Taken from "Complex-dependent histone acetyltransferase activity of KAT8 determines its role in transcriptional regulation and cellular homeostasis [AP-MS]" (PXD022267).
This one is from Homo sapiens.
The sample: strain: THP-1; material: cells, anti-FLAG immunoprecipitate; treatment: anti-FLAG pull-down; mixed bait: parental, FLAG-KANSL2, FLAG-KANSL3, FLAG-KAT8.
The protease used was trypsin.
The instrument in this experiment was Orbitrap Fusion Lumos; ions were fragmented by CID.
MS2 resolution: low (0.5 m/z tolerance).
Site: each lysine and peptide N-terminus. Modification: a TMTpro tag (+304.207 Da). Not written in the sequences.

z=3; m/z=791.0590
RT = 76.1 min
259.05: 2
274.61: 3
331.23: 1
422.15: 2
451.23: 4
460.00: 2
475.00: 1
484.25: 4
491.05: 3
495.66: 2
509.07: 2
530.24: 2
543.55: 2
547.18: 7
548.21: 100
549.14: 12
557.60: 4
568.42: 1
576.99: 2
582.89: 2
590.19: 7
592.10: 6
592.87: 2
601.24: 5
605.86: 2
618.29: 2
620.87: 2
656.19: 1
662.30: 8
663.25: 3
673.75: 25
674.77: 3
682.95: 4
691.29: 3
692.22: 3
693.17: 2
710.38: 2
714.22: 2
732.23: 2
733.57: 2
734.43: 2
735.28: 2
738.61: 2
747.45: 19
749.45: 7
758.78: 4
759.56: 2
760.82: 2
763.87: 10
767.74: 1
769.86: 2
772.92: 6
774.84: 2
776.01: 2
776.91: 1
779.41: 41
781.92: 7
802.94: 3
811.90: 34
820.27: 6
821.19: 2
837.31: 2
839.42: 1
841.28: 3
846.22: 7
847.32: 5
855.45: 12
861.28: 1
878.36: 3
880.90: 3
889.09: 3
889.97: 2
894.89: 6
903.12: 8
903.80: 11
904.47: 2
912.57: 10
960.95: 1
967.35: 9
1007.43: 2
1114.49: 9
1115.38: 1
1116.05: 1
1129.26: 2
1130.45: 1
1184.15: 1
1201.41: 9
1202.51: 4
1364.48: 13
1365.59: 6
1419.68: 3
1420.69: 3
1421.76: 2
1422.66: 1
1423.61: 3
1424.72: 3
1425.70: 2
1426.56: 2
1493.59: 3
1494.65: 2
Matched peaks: 451.23: y1 | 548.21: y2 | 274.61: y2++ | 662.30: y3 | 749.45: y4 | 878.36: y5 | 491.05: b2 | 590.19: b3 | 691.29: b4 | 820.27: b5 | 967.35: b6 | 1114.49: b7 | 557.60: b7++ | 1201.41: b8 | 601.24: b8++ | 1364.48: b9 | 1493.59: b10 | 747.45: b10++ | 811.90: b11++ | 855.45: b12++ | 912.57: b13++ | 592.10: b8-H2O++ | 673.75: b9-H2O++ | 846.22: b12-H2O++ | 903.80: b13-H2O++ or b13-NH3++ | 549.14: y2 iso1 | 821.19: b5 iso1 | 1115.38: b7 iso1 | 1202.51: b8 iso1 | 1365.59: b9 iso1 | 1494.65: b10 iso1
Plausible peptides:
1) GEVTEM[Oxidation]FSYEESNPK	99%
PTMs: oxidation on M6
Calculated mass: 2370.1546 Da
Error: +0.2 ppm
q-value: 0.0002
From protein: Signal peptide peptidase (HM13, Q8TCT9)
Organism: Homo sapiens
Neutral mass: 2370.155 Da